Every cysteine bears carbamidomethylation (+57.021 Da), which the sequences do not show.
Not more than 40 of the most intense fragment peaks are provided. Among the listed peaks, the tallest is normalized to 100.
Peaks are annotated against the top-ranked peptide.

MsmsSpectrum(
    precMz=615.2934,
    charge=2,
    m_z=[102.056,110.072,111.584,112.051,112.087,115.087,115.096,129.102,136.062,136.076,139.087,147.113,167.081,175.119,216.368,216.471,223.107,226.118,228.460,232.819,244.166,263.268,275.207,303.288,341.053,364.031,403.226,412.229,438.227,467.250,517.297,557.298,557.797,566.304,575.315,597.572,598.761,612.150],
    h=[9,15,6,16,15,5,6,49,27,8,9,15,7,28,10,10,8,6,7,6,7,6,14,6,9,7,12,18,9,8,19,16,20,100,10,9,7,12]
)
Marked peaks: none made
Peptide: not identified

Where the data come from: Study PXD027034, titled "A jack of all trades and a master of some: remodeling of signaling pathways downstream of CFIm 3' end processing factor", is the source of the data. Organism(s): Homo sapiens. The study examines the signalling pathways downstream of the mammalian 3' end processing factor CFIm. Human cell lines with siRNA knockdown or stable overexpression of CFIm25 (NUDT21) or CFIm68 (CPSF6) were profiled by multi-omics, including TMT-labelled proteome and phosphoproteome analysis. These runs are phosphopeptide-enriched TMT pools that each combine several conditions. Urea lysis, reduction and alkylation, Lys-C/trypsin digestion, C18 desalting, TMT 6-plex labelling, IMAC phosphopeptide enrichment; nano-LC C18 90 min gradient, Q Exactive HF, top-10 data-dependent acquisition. Sample details: material: cultured cells (cell line). Instrument: Q Exactive HF.